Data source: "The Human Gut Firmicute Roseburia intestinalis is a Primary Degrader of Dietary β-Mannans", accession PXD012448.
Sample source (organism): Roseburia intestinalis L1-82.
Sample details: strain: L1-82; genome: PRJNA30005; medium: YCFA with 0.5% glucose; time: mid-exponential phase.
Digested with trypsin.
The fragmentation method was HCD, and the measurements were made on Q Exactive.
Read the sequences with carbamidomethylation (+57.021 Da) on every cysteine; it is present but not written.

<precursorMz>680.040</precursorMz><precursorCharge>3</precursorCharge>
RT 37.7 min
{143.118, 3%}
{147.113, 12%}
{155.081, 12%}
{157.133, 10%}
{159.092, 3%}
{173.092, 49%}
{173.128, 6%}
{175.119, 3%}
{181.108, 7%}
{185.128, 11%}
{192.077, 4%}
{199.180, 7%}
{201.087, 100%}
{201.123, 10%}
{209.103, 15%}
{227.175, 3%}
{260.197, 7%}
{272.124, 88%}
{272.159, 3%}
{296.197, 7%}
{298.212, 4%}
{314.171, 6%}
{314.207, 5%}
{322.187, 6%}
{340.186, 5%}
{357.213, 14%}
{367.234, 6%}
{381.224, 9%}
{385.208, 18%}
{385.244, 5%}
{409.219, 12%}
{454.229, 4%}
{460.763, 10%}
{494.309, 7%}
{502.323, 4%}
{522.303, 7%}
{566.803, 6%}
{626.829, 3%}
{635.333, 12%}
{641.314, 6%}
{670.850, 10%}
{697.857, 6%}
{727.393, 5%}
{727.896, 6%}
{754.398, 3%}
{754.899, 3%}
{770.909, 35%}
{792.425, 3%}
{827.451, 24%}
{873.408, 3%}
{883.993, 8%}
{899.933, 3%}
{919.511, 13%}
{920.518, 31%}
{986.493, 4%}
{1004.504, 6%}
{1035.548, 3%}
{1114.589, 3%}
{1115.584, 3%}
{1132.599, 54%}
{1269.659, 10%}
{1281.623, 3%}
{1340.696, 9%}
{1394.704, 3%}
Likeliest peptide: AEALISIAHPDFRDELIK
Posterior probability: 0.99
Theoretical neutral mass: 2037.0895 Da | Cleavages seen: 13 of 17 | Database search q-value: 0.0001 | Order not shown by the fragments: A1-E2, F12-D14, E15-L16
What each peak is:
147.113: y(1)
157.133: int(AL-CO)
173.092: a(2)
173.128: int(IS-CO)
181.108: int(AH-CO)
185.128: int(AL)
199.180: int(LI-CO)
201.087: b(2)
201.123: int(IS)
209.103: int(AH)
227.175: int(LI)
260.197: y(2)
272.124: b(3)
272.159: int(SIA)
296.197: int(LIS-H2O)
298.212: int(ALI)
314.171: int(EAL)
314.207: int(LIS)
322.187: int(IAH)
357.213: a(4)
385.208: b(4)
385.244: int(ALIS)
409.219: int(SIAH)
460.763: y(7)^2
502.323: y(4)
566.803: y(9)^2
635.333: y(10)^2
670.850: y(11)^2
727.393: y(12)^2
727.896: y(12)^2 iso1
770.909: y(13)^2
827.451: y(14)^2
883.993: y(15)^2
919.511: y(16)^2
920.518: y(7)
1035.548: y(8)
1114.589: y(9)-H2O
1115.584: y(9)-H2O iso1
1132.599: y(9)
1269.659: y(10)
1340.696: y(11)